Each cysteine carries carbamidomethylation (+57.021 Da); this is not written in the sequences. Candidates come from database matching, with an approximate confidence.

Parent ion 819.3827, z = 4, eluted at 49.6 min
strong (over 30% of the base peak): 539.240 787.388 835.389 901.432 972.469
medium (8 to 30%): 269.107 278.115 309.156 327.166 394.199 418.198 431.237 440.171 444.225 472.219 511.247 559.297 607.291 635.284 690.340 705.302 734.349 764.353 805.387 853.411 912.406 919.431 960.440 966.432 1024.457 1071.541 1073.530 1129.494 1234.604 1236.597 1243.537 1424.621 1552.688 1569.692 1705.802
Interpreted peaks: y3 +QQR = 431.237 | y4 +Q = 559.297 | y5 +M = 690.340 | y6 +P = 787.388 | y6++ = 394.199 | y7 +N = 901.432 | y8 +A = 972.469 | y9 +V = 1071.541 | y10 +Y = 1234.604 | y15 = 1705.802 | y15++ = 853.411 | b2 +MH = 269.107 | b4 +GN = 440.171 | b5 +V = 539.240 | b8 +PGA = 764.353 | b9 +A = 835.389 | b9++ = 418.198 | b10 +M = 966.432 | b11 +Y = 1129.494 | b12 +N = 1243.537 | b15 +PTQ = 1569.692 | b14-NH3 = 1424.621 | a5 = 511.247 | int YN = 278.115 | int PGPG = 309.156 | int PTQ = 327.166 | int PGPGY = 472.219 | int PGPGYY = 635.284
Peptide call: MHGNVPGAAMYNPTQPGPGYYVANPMQQQR
Confidence in the match: 0.99
Formula: C142H212N42O42S3 | Calculated mass: 3273.4906 Da | Precursor mass error: +3.4 ppm

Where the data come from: The protease here was trypsin. Ions fragmented via HCD.